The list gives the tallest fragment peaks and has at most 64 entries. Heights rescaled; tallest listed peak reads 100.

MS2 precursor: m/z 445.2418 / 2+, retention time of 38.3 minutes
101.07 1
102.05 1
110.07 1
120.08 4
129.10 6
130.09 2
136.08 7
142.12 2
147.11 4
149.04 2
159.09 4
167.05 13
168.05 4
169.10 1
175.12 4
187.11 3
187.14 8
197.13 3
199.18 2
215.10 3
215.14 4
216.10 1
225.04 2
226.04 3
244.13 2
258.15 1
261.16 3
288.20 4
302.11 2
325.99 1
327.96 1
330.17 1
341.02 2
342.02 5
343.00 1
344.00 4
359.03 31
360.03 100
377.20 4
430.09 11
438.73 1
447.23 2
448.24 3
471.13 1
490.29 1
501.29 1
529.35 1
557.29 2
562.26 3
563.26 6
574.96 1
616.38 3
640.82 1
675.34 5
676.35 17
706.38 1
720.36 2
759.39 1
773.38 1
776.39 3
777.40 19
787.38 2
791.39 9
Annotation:
mz,ion
147.11,y1 +K
261.16,y2 +N
447.23,y3 +W
562.26,y4 +D
675.34,y5 +I
776.39,y6 +T
215.14,b2 +IT
129.10,y1-18
130.09,y1-17
244.13,y2-17
197.13,b2-18
187.14,a2
159.09,imm W
Match: ITIDWNK [90%]
Mods: none
Chemical formula: C41H64N10O12
Precursor error: -1.7 ppm
Explained intensity: 14%
Backbone bonds with an ion: 6 of 6
Protein's organism: Homo sapiens
Precursor neutral mass: 888.469 Da
Order taken from the database: none

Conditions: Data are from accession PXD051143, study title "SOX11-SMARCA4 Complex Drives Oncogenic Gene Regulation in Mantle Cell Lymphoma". Biological source: Homo sapiens. Sample conditions: strain: JVM2; material: nuclear protein extract; genotype: BioID2-SOX11 fusion; treatment: doxycycline 0.1 ug/mL and biotin 50 uM; time: 24 h; extract: streptavidin pull-down of biotinylated proteins. Proteolysis: trypsin. Instrument used: Orbitrap Fusion Lumos. Fragmentation used: HCD.